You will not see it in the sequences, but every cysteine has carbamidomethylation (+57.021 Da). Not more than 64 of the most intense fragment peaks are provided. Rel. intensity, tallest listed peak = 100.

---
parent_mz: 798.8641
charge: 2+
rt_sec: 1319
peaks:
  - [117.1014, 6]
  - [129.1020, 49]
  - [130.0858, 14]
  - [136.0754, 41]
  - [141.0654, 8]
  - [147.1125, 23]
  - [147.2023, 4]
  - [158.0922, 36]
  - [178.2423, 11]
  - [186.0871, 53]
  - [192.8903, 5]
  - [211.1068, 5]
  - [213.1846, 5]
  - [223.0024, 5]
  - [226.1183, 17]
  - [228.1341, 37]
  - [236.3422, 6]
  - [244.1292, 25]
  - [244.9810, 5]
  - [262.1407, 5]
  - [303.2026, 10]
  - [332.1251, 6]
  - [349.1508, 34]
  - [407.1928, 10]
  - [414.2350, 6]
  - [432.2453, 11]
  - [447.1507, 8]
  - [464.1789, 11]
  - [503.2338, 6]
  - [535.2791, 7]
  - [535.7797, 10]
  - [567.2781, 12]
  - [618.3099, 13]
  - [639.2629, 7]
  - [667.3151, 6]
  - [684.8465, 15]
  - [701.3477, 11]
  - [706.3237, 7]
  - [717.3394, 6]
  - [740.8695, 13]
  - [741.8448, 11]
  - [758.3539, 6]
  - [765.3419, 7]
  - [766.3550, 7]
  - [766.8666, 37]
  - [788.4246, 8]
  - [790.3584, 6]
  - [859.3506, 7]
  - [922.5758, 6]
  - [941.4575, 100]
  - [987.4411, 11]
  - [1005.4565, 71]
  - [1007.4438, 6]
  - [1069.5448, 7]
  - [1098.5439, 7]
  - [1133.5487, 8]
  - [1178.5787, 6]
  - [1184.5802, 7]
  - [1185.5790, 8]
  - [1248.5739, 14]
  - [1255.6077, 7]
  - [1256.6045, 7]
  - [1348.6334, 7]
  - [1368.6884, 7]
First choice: NAYDKPE[+14.0157]M[+15.9949]GEEGVK
Confidence in the match: very likely, 85%
Chemical formula: C67H105N17O26S
Theoretical neutral mass: 1595.7137 Da
Precursor mass error: -0.1 ppm
Bonds covered: 10 of 13
Neutral mass: 1595.714 Da
Order taken from the database: P6-E7, G9-E10, G12-V13
Ions assigned:
| m/z | ion |
|---|---|
| 129.1020 | y1-H2O |
| 130.0858 | y1-NH3 |
| 136.0754 | immonium Y |
| 147.1125 | y1 |
| 158.0922 | a2 |
| 186.0871 | b2 |
| 244.1292 | internal DK |
| 303.2026 | y3 |
| 332.1251 | b3-NH3 |
| 349.1508 | b3 |
| 407.1928 | internal YDK |
| 414.2350 | y4-H2O |
| 432.2453 | y4 |
| 447.1507 | b4-NH3 |
| 464.1789 | b4 |
| 503.2338 | y9 2+ |
| 535.2791 | y10-CH4SO 2+ |
| 567.2781 | y10 2+ |
| 618.3099 | y6 |
| 701.3477 | y7-CH4SO |
| 706.3237 | y12 2+ |
| 741.8448 | y13 2+ |
| 765.3419 | y7 |
| 766.8666 | p-CH4SO 2+ |
| 790.3584 | p-NH3 2+ |
| 941.4575 | y9-CH4SO |
| 987.4411 | y9-H2O |
| 1005.4565 | y9 |
| 1069.5448 | y10-CH4SO |
| 1133.5487 | y10 |
| 1184.5802 | y11-CH4SO |
| 1185.5790 | y11-CH4SO isotope |
| 1248.5739 | y11 |

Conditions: Species sampled: Prevotella intermedia ATCC 25611 = DSM 20706. Proteins were proteolysed with trypsin. The mass spectrometer used for acquisition was Orbitrap Fusion Lumos.